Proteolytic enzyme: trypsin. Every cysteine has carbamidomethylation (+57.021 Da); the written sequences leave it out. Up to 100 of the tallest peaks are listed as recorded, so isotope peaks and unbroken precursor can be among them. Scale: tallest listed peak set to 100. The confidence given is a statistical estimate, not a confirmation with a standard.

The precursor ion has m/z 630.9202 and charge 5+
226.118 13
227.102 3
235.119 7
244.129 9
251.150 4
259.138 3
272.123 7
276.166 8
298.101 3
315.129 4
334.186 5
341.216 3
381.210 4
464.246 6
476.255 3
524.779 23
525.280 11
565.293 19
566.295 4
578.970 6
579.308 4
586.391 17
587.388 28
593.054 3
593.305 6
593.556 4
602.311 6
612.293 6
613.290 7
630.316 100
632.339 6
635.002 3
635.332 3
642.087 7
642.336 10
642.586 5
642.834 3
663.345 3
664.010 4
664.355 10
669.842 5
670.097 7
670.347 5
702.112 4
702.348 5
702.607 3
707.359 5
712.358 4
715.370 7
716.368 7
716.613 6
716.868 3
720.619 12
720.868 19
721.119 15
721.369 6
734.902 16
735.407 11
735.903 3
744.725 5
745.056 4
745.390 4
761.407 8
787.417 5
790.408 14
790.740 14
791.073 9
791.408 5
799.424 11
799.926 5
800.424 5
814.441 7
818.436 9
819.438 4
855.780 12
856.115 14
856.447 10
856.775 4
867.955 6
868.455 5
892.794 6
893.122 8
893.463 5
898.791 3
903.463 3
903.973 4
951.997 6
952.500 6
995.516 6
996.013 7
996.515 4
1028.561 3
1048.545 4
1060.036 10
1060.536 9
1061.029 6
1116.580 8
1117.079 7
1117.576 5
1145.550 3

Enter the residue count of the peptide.
29 amino acid residues.

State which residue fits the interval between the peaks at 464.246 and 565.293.
The residue mass of threonine (T) is 101.048, which matches the gap of 101.047.

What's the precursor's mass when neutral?
The calculation (m/z − 1.00728) × 5 returns 3149.565 Da.

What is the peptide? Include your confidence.
DGVGQEPVHLESPAHEHRFPLGPVTSTTR
Assignment confidence: high, 99%

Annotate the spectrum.
276.166	y2
464.246	y4
565.293	y5
664.355	y6
761.407	y7
381.210	y7²⁺
818.436	y8
1028.561	y10
734.902	y13²⁺
799.424	y14²⁺
867.955	y15²⁺
578.970	y15³⁺
903.463	y16²⁺
951.997	y17²⁺
635.002	y17³⁺
995.516	y18²⁺
664.010	y18³⁺
1060.036	y19²⁺
1116.580	y20²⁺
744.725	y20³⁺
790.408	y21³⁺
855.780	y23³⁺
898.791	y24³⁺
272.123	b3
259.138	y2-NH3
244.129	a3
315.129	int GQE
334.186	int PVH
663.345	int PVHLES
566.295	y5 iso1
579.308	y15³⁺ iso1
635.332	y17³⁺ iso1
735.407	y13²⁺ iso1
735.903	y13²⁺ iso2
745.056	y20³⁺ iso1
745.390	y20³⁺ iso2
790.740	y21³⁺ iso1
791.073	y21³⁺ iso2
791.408	y21³⁺ iso3
799.926	y14²⁺ iso1
800.424	y14²⁺ iso2
819.438	y8 iso1
856.115	y23³⁺ iso1
856.447	y23³⁺ iso2
856.775	y23³⁺ iso3
868.455	y15²⁺ iso1
903.973	y16²⁺ iso1
952.500	y17²⁺ iso1
996.013	y18²⁺ iso1
996.515	y18²⁺ iso2
1060.536	y19²⁺ iso1
1061.029	y19²⁺ iso2
1117.079	y20²⁺ iso1
1117.576	y20²⁺ iso2

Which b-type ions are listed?
b3.